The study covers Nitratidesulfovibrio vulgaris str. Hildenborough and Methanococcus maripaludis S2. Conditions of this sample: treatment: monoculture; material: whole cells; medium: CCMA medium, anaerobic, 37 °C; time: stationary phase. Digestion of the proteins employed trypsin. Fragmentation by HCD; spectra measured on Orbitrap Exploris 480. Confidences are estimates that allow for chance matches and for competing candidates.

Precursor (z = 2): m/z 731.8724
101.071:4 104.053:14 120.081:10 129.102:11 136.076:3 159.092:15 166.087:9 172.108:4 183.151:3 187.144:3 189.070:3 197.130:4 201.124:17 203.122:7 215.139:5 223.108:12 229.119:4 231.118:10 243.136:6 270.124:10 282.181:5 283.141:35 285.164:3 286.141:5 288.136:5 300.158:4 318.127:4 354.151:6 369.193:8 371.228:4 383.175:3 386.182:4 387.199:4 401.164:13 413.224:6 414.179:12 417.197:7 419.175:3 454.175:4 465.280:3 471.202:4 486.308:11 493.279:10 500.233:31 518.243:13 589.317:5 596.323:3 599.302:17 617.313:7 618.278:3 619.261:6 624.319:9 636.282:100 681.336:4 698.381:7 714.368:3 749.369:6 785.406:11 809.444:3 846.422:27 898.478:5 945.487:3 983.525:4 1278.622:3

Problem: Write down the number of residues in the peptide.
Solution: 13 residues in total.

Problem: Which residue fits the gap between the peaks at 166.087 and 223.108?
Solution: A residue mass of 57.021, that of glycine (G), matches the observed gap of 57.021.

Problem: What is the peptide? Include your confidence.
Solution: VMWTVPLPGQMGF (prob. 99%)

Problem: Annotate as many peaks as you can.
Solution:
636.282  y6
283.141  internal PGQ
500.233  b4-H2O
846.422  y8
201.124  internal TV
599.302  b5-H2O
159.092  Imm-W
104.053  Imm-M
401.164  internal MWT-H2O
518.243  b4
223.108  y2
414.179  internal PGQM
493.279  internal PLPGQ
120.081  Imm-F
270.124  internal WT-H2O
231.118  b2
624.319  internal PLPGQM
166.087  y1
617.313  b5
417.197  b3
203.122  a2
619.261  y6-NH3
749.369  y7
354.151  y3
589.317  a5
288.136  internal WT
471.202  internal PGQMG
318.127  internal MW
101.071  Imm-Q
197.130  internal VP
809.444  b7-H2O
419.175  internal MWT
714.368  b6
189.070  internal MG
945.487  y9

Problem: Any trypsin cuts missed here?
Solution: No missed cleavages.

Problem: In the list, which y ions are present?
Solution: y1, y2, y3, y6, y7, y8 and y9.

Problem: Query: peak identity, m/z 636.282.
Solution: For m/z 636.282, the assignment is y6: the last 6 residues (PGQMGF), charge 1+.